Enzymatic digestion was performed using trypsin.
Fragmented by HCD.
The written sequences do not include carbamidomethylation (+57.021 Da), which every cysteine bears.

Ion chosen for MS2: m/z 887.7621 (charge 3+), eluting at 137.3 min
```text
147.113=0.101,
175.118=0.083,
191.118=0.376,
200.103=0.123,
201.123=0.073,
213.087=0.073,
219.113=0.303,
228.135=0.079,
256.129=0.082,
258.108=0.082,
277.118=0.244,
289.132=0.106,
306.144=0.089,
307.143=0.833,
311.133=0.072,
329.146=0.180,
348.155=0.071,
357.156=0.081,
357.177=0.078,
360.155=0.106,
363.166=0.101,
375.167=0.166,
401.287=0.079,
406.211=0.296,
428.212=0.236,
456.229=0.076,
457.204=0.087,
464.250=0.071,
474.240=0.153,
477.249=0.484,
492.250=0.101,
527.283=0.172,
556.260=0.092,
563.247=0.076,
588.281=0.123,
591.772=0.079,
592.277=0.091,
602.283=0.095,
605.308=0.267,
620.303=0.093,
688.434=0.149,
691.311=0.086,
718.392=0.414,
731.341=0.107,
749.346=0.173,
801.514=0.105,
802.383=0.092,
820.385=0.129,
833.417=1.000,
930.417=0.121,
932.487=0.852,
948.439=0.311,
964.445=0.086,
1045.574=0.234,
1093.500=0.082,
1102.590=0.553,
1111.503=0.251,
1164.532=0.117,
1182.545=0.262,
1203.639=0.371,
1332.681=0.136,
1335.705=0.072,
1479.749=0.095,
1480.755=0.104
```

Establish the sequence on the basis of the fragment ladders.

Precursor m/z 887.7621 at 3+ works out to 2660.264 Da neutral mass.

The y series is read from the C-terminus and starts from water plus a proton (19.018):
y1 147.113: +128.095 = K
y2 307.143: +160.030 = C(+57.02)
y3 406.211: +99.068 = V
y4 477.249: +71.038 = A
y5 605.308: +128.059 = Q
y6 718.392: +113.084 = L/I
y7 833.417: +115.025 = D
y8 932.487: +99.070 = V
y9 1045.574: +113.087 = L/I
y10 1102.590: +57.016 = G
y11 1203.639: +101.049 = T
y12 1332.681: +129.042 = E
y13 1479.749: +147.068 = F
Difference between MH+ and the last y ion: 1181.52 = an open gap

b series read N-terminus first; origin at a proton (1.007):
b2 219.113: +218.106 = tentatively A + F, order unknown
b3 306.144: +87.031 = S
b ion 620.303: +314.159 = tentatively K + W, order unknown
b ion 749.346: +129.043 = E
b ion 820.385: +71.039 = A
b ion 948.439: +128.054 = Q
b ion 1111.503: +163.064 = Y
b ion 1182.545: +71.042 = A

So far the sequence reads [gap 218.106]S[gap 314.159]EAQYAFETGLVDLQAVCK, with masses in place of the unread parts. Read L as L or I.

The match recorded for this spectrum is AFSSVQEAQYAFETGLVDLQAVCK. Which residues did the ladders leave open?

218.106 Da is AF, whose residues add up to 218.106.
314.159 Da is SVQ, whose residues add up to 314.159.
Peptide mass: 2660.279 Da (calculated).

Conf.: 0.90
Labelled peaks:
147.113  y1+
307.143  y2+
406.211  y3+
477.249  y4+
605.308  y5+
718.392  y6+
833.417  y7+
932.487  y8+
1045.574  y9+
1102.590  y10+
1203.639  y11+
1332.681  y12+
1479.749  y13+
219.113  b2+
306.144  b3+
620.303  b6+
749.346  b7+
820.385  b8+
948.439  b9+
1111.503  b10+
1182.545  b11+
289.132  y2-H2O+
588.281  y5-NH3+
375.167  b4-H2O+
731.341  b7-H2O+
1093.500  b10-H2O+
1164.532  b11-H2O+
191.118  a2+
200.103  int. AQ
228.135  int. VQ
258.108  int. QE
277.118  int. FE
311.133  int. QEA-H2O
329.146  int. QEA
348.155  int. AFE
357.177  int. VQE
363.166  int. AQY
428.212  int. VQEA
457.204  int. QEAQ
1480.755  y13+ isotope